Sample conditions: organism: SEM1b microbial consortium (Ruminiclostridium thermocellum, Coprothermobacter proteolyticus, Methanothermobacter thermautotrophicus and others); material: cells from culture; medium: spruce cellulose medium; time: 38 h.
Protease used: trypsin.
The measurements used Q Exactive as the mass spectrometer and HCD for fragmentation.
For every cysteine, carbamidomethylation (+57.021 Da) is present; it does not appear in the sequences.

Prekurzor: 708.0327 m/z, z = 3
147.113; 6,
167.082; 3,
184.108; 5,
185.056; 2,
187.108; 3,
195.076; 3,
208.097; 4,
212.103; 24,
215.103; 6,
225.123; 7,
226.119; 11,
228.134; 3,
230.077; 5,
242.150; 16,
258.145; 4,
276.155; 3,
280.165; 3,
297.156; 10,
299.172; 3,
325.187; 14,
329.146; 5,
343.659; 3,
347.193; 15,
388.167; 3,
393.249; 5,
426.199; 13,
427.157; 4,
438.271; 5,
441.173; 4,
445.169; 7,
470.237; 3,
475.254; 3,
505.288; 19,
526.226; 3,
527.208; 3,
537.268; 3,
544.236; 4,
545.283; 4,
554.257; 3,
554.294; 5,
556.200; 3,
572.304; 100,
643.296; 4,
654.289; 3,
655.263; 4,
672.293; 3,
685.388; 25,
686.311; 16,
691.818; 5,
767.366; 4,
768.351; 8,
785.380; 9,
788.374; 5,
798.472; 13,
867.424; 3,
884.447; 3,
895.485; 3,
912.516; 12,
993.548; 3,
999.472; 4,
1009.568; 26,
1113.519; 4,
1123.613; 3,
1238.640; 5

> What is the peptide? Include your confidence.
1) IQGGNTDVVDNPNLLPQAEK | confident

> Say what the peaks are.
147.113 y1, 184.108 internal NP-CO, 187.108 internal DV-CO, 212.103 internal NP, 215.103 internal DV, 225.123 b2-NH3, 226.119 internal PQ, 228.134 internal NL, 230.077 internal DN, 242.150 b2, 258.145 y2-H2O, 276.155 y2, 297.156 internal PQA, 299.172 b3, 325.187 internal PNL, 329.146 internal VDN, 347.193 y3, 426.199 internal VDNP, 438.271 internal PNLL, 441.173 internal DNPN, 470.237 b5, 475.254 y4, 505.288 y9 2+, 554.257 b6-NH3, 554.294 y5-H2O, 572.304 y5, 685.388 y6, 686.311 b7, 767.366 b8-H2O, 768.351 b8-NH3, 785.380 b8, 798.472 y7, 867.424 b9-NH3, 884.447 b9, 895.485 y8-NH3, 912.516 y8, 999.472 b10, 1009.568 y9, 1113.519 b11, 1123.613 y10, 1238.640 y11

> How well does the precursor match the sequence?
Since the calculated m/z is 708.0307, the error works out to +2.9 ppm.